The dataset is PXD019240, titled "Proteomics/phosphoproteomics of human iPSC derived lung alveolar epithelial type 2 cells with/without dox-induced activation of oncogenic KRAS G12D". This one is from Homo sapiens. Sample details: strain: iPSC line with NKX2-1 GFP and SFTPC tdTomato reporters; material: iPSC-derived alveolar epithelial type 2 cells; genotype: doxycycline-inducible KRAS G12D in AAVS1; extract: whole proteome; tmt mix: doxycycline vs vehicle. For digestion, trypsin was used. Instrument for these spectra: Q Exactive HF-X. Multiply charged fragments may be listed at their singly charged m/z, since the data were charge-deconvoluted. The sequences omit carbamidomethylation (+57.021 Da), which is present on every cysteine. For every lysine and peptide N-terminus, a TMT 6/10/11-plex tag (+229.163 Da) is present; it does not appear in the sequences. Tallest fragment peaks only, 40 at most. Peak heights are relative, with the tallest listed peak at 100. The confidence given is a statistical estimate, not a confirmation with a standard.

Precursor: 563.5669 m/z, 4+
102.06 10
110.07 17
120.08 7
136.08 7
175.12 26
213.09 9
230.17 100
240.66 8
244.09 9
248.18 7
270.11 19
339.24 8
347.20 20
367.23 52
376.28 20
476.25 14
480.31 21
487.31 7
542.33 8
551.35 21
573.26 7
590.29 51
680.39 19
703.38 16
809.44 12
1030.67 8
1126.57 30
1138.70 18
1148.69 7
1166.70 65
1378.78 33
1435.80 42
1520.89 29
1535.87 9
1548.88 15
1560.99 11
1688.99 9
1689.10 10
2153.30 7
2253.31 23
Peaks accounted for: 230.17 cleaved tag | 1166.70 b6 | 367.23 b1 | 590.29 y5 | 1435.80 b9 | 1378.78 b8 | 1520.89 a10 | 175.12 y1 | 480.31 b2 | 551.35 b3 | 347.20 y3 | 270.11 internal PDG | 680.39 b4 | 1138.70 a6 | 110.07 imm H | 703.38 y6 | 1548.88 b10 | 476.25 y4 | 809.44 b5 | 102.06 imm E | 244.09 internal NE | 213.09 internal PD | 240.66 b2^2+ | 339.24 a1 | 1148.69 b6-H2O | 487.31 internal EK | 573.26 y5-NH3
ID: HLAEEKPDGLINEATR
ID confidence: 0.99
Modified residues: only the fixed ones; Formula: C92[13C]8H165N25[15N]2O31; Explained intensity: 81%; Bonds covered: 13 of 15; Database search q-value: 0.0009; From protein: Zinc-regulated GTPase metalloprotein activator 1B (ZNG1B, Q8IUF1); Taxon: Homo sapiens; Neutral mass: 2250.238 Da; Order taken from the database: P7-D8, A14-T15